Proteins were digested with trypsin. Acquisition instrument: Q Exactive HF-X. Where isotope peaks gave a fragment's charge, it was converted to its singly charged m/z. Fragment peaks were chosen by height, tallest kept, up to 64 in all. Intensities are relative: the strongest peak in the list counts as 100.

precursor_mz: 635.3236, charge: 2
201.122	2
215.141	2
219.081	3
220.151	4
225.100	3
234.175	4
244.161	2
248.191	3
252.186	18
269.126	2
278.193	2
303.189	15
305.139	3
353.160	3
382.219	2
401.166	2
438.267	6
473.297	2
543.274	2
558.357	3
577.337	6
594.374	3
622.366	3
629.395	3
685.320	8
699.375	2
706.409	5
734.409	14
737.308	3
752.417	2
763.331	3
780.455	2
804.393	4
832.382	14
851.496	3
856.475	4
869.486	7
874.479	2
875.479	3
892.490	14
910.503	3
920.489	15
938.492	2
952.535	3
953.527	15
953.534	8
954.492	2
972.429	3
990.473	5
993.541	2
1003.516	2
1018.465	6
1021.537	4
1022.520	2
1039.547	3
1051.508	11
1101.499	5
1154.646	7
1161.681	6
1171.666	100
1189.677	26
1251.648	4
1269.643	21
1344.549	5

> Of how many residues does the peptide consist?
A total of 10 residues.

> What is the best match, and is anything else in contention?
R(+6.02)GT(+79.97)GINFWTK(+4.03) (99%)

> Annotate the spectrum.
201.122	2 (unknown)
215.141	2 (unknown)
219.081	3 (unknown)
220.151	4 (b2)
225.100	3 (unknown)
234.175	4 (y2-18)
244.161	2 (unknown)
248.191	3 (unknown)
252.186	18 (y2)
269.126	2 (unknown)
278.193	2 (unknown)
303.189	15 (b3-98)
305.139	3 (unknown)
353.160	3 (unknown)
382.219	2 (unknown)
401.166	2 (b3)
438.267	6 (y3)
473.297	2 (b5-98)
543.274	2 (unknown)
558.357	3 (unknown)
577.337	6 (unknown)
594.374	3 (unknown)
622.366	3 (unknown)
629.395	3 (unknown)
685.320	8 (b6)
699.375	2 (y5)
706.409	5 (unknown)
734.409	14 (b7-98)
737.308	3 (unknown)
752.417	2 (unknown)
763.331	3 (unknown)
780.455	2 (unknown)
804.393	4 (a7)
832.382	14 (b7)
851.496	3 (unknown)
856.475	4 (unknown)
869.486	7 (y7)
874.479	2 (unknown)
875.479	3 (unknown)
892.490	14 (unknown)
910.503	3 (unknown)
920.489	15 (b8-98)
938.492	2 (unknown)
952.535	3 (y8-98)
953.527	15 (unknown)
953.534	8 (unknown)
954.492	2 (unknown)
972.429	3 (unknown)
990.473	5 (a8)
993.541	2 (unknown)
1003.516	2 (unknown)
1018.465	6 (b8)
1021.537	4 (b9-98)
1022.520	2 (unknown)
1039.547	3 (unknown)
1051.508	11 (unknown)
1101.499	5 (b9-18)
1154.646	7 (unknown)
1161.681	6 (unknown)
1171.666	100 (unknown)
1189.677	26 (unknown)
1251.648	4 (unknown)
1269.643	21 (precursor)
1344.549	5 (unknown)

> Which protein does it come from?
Protein phosphatase 1 regulatory subunit 12B (PPP1R12B, O60237), residues 806 to 815.

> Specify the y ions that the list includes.
y2, y3, y5 and y7.